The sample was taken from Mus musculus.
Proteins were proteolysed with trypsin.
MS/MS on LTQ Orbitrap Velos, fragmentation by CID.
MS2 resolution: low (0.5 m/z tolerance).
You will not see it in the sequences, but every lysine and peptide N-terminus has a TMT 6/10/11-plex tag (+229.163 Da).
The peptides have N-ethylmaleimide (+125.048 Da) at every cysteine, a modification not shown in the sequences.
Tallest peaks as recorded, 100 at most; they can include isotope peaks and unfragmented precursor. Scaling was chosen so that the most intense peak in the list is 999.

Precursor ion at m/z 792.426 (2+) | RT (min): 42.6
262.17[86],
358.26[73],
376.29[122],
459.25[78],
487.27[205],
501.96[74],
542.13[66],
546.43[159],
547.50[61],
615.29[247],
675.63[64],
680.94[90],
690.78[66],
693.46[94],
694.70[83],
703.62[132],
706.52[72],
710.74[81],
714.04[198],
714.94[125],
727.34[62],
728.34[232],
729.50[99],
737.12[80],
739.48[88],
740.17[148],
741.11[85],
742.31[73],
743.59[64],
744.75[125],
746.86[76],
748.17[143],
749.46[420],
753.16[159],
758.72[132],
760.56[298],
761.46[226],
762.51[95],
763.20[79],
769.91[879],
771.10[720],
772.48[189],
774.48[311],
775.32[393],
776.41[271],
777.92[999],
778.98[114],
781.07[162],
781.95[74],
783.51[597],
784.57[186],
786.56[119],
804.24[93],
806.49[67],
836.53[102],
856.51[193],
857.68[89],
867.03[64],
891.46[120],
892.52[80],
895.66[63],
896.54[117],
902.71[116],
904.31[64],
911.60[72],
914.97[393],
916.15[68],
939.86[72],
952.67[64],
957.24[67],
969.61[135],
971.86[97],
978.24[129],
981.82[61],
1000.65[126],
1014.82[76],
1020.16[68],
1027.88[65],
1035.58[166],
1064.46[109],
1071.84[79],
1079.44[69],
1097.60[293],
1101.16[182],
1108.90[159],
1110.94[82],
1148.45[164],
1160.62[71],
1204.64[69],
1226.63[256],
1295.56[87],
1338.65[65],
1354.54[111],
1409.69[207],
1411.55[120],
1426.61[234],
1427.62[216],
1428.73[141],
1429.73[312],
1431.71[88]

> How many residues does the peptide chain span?
Number of residues: 11.

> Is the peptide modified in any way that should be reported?
No, nothing to report.

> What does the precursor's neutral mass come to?
Subtract 1.00728 from the m/z and multiply the result by 2: 1582.837 Da.

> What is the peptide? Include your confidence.
QEQLYSGLFNR [0.99]

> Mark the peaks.
358.26,b1
459.25,a2
487.27,b2
615.29,b3
693.46,y6
728.34,b4
729.50,b4 iso1
783.51,precursor-H2O++
856.51,y7
857.68,y7 iso1
891.46,b5
892.52,b5 iso1
969.61,y8
1035.58,b7
1097.60,y9
1226.63,y10
1295.56,b9
1409.69,b10